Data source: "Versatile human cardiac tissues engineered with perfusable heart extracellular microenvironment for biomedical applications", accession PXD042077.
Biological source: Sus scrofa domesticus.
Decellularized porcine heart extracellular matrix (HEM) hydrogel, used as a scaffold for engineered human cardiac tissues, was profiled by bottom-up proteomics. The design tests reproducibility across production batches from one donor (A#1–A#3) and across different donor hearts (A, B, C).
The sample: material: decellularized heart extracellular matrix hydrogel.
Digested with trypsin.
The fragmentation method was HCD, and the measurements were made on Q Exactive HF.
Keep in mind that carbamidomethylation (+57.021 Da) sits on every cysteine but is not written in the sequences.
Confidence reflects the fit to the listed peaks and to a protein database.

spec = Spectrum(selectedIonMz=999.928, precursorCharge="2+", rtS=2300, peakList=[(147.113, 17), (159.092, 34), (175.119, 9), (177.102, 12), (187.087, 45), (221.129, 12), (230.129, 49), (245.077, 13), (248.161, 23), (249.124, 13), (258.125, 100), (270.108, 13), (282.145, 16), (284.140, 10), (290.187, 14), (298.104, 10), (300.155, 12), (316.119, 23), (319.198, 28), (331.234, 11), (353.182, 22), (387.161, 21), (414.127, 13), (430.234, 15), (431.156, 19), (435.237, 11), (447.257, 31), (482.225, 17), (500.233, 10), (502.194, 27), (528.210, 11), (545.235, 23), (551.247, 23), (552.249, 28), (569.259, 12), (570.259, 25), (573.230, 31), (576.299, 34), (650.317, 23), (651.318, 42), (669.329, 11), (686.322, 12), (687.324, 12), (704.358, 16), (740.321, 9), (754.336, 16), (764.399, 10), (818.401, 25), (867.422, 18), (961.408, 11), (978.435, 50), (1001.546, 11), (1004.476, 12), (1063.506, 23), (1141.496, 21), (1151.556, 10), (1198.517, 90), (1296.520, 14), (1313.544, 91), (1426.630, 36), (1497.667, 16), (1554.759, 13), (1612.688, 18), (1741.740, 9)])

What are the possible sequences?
{"AWEDALDGYCNQEQATK": "99%"}

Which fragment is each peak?
147.113 → y1
159.092 → immonium W
230.129 → a2
245.077 → int(ED)
248.161 → y2
258.125 → b2
300.155 → int(DAL)
319.198 → y3
430.234 → y4-17
431.156 → int(WED)
447.257 → y4
502.194 → b4
545.235 → a5
573.230 → b5
576.299 → y5
704.358 → y6
818.401 → y7
961.408 → y8-17
978.435 → y8
1141.496 → y9
1198.517 → y10
1296.520 → y11-17
1313.544 → y11
1426.630 → y12
1497.667 → y13
1612.688 → y14
1741.740 → y15
Probably co-isolated: TFVEDQEFHISSFEER [z=2] - y1 175.119, b2 249.124, y6 754.336, y7 867.422, y8 1004.476, y9 1151.556